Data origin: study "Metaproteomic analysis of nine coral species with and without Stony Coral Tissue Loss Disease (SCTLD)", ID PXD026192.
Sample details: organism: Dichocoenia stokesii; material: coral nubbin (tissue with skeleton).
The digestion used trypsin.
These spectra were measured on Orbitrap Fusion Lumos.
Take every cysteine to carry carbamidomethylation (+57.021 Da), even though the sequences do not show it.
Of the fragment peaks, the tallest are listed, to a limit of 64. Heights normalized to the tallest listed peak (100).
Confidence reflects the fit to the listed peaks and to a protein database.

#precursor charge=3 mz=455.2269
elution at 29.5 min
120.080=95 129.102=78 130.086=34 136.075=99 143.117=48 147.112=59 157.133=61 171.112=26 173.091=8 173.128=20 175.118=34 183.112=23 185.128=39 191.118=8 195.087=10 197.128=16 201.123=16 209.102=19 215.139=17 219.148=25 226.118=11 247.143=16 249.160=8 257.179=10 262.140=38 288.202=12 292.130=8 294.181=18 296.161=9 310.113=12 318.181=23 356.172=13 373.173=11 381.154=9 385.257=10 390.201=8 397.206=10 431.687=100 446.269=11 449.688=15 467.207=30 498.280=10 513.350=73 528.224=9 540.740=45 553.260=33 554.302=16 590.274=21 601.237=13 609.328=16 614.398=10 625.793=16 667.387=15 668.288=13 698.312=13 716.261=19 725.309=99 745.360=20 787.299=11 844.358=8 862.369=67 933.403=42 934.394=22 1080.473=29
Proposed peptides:
1) IAVFAHGDYQDK: 0.99
Chemical formula: C62H90N16O19
Explained intensity: 72%
Bonds covered: 11 of 11
Measured neutral mass: 1362.659 Da
Residues the ladder does not order: none
Assignments:
147.11 y1
262.14 y2
390.20 y3
553.26 y4
668.29 y5
725.31 y6
862.37 y7
431.69 y7++
933.40 y8
467.21 y8++
1080.47 y9
540.74 y9++
590.27 y10++
625.79 y11++
185.13 b2
129.10 y1-H2O
130.09 y1-NH3
373.17 y3-NH3
844.36 y7-H2O
397.21 b8-H2O++
157.13 a2
143.12 internal AV-CO
171.11 internal AV
195.09 internal HG
209.10 internal AH
219.15 internal VF-CO
247.14 internal VF
292.13 internal YQ
310.11 internal HGD
318.18 internal AVF
356.17 internal FAH
381.15 internal AHGD
120.08 F immonium
136.08 Y immonium